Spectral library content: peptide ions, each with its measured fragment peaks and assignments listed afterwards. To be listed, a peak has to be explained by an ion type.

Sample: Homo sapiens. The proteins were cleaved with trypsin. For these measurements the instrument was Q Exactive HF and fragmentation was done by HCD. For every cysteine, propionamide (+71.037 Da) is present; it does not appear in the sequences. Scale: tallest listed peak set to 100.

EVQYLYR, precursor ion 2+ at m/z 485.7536
72.081|37 [imm(V)]
84.045|20 [imm(E-H2O)]
86.097|100 [imm(L/I)]
101.071|30 [imm(Q)]
102.055|12 [a1]
112.087|3 [imm(R-NH3)]
136.076|18 [imm(Y)]
158.092|4 [y1-NH3]
175.119|29 [y1]
201.124|24 [a2]
211.108|9 [b2-H2O]
229.118|4 [b2]
321.156|4 [y2-NH3]
338.183|15 [y2]
339.166|12 [b3-H2O]
451.269|15 [y3]
614.330|23 [y4]
725.363|8 [y5-NH3]
742.390|16 [y5]
Reliability: 99%

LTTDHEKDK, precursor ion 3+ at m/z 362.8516
84.045|11 [imm(E-H2O)]
84.081|64 [imm(K-NH3)]
86.097|100 [imm(L/I)]
101.107|3 [imm(K)]
102.055|4 [imm(E)]
110.072|50 [imm(H)]
129.102|72 [y1-H2O]
130.086|31 [y1-NH3]
147.113|99 [y1]
187.144|17 [a2]
215.140|6 [b2]
262.140|8 [y2]
319.667|4 [y5-H2O++]
328.673|11 [y5++]
386.184|4 [y6++]
427.705|8 [y7-H2O++]
436.708|19 [y7++]
478.228|12 [y8-H2O++]
487.232|31 [y8++]
510.233|4 [int. DHEK]
519.277|7 [y4]
656.337|8 [y5]
771.360|8 [y6]
872.409|3 [y7]
Reliability: 99%

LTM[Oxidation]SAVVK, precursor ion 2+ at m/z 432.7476
60.045|6 [imm(S)]
72.081|32 [imm(V)]
74.061|9 [imm(T)]
84.081|28 [imm(K-NH3)]
86.097|100 [imm(L/I)]
101.108|2 [imm(K)]
104.053|3 [imm(M)]
129.102|31 [y1-H2O]
130.086|8 [y1-NH3]
147.113|23 [y1]
187.144|15 [a2]
197.129|2 [b2-H2O]
215.140|8 [b2]
240.135|4 [int. SAV-H2O]
246.181|5 [y2]
258.147|3 [int. SAV]
306.109|3 [int. M[Oxidation]SA]
376.204|6 [y7++]
405.179|3 [int. M[Oxidation]SAV]
503.318|9 [y5]
586.352|6 [y6-CH4SO]
650.352|16 [y6]
751.402|9 [y7]
Reliability: 90%
Competing matches: LTM[Oxidation]ASVVK (prob. 10%)

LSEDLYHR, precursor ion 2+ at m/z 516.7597
84.045|46 [imm(E-H2O)]
86.097|100 [imm(L/I)]
88.040|5 [imm(D)]
102.055|37 [imm(E)]
110.071|22 [imm(H)]
112.087|6 [imm(R-NH3)]
136.075|10 [imm(Y)]
158.092|11 [y1-NH3]
173.128|16 [a2]
175.119|63 [y1]
183.113|6 [b2-H2O]
201.123|17 [b2]
312.179|6 [y2]
332.110|3 [int. SED]
407.695|4 [y6-H2O++]
416.699|3 [y6++]
460.220|6 [y7++]
475.240|12 [y3]
588.327|14 [y4]
703.359|19 [y5]
832.397|17 [y6]
902.393|3 [y7-NH3]
919.423|22 [y7]
Reliability: 99%

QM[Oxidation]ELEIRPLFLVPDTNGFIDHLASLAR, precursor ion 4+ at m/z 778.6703
259.074|9 [b2-NH3]
384.231|12 [y7++]
388.116|16 [b3-NH3]
446.274|11 [y4]
517.313|32 [y5]
542.945|18 [y15+++]
600.327|8 [y11++]
628.323|10 [b10-H2O++]
630.399|21 [y6]
657.352|8 [y12++]
684.871|10 [b11-H2O++]
685.373|12 [b11-NH3++]
699.369|8 [y13-NH3++]
707.873|22 [y13++]
734.409|16 [b12-H2O++]
765.385|13 [y14++]
767.458|34 [y7]
774.165|33 [parent-H2O++++]
774.412|63 [parent-NH3++++]
774.659|58 [parent-NH3++++ M+1]
804.912|9 [y15-H2O++]
805.407|24 [y15-NH3++]
813.916|100 [y15++]
822.448|10 [y22+++]
863.454|12 [y16++]
865.465|8 [y23+++]
882.479|45 [y8]
899.433|9 [b7-NH3]
976.505|10 [b17-H2O++]
995.561|41 [y9]
1109.574|16 [b9-NH3]
1142.624|11 [y10]
1164.604|9 [b20-NH3++]
1199.660|24 [y11]
1256.634|38 [b10-NH3]
1369.721|28 [b11-NH3]
1468.786|13 [b12-NH3]
1469.795|13 [b12-NH3 M+1]
1626.836|11 [y15]
Reliability: 99%